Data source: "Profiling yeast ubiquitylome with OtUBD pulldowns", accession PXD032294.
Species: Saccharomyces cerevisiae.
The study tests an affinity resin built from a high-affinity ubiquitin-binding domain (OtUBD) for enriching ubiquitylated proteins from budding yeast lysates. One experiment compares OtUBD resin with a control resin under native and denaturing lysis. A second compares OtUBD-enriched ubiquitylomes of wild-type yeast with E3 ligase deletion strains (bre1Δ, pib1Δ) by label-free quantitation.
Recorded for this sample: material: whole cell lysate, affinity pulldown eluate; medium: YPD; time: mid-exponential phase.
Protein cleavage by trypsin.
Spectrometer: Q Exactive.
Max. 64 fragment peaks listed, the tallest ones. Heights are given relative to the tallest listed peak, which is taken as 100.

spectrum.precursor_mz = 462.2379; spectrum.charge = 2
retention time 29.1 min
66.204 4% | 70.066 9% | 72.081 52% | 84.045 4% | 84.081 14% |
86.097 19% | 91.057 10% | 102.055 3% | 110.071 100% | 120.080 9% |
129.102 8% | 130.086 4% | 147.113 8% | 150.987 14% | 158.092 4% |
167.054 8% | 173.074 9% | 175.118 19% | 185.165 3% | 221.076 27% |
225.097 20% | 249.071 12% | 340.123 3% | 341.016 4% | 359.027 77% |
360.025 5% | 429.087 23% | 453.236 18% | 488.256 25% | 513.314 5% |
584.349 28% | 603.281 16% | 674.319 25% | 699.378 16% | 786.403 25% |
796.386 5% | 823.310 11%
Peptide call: HSDAPQLR
Probability correct: 0.99
Next best: -
Mods: none; Elemental formula: C38H62N14O13; Theoretical neutral mass: 922.4621 Da; Mass error: -0.9 ppm; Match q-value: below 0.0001; Protein match: Casein kinase I homolog 3 (YCK3, P39962); Residues: 65-72; Organism: Saccharomyces cerevisiae; Precursor neutral mass: 922.461 Da
Peaks accounted for: P immonium 70.066; Q-17 immonium 84.045; L/I immonium 86.097; H immonium 110.071; y1-17 158.092; y1 175.118; b2 225.097; b3 340.123; parent-18^2 453.236; y4 513.314; y5 584.349; y6 699.378; y7 786.403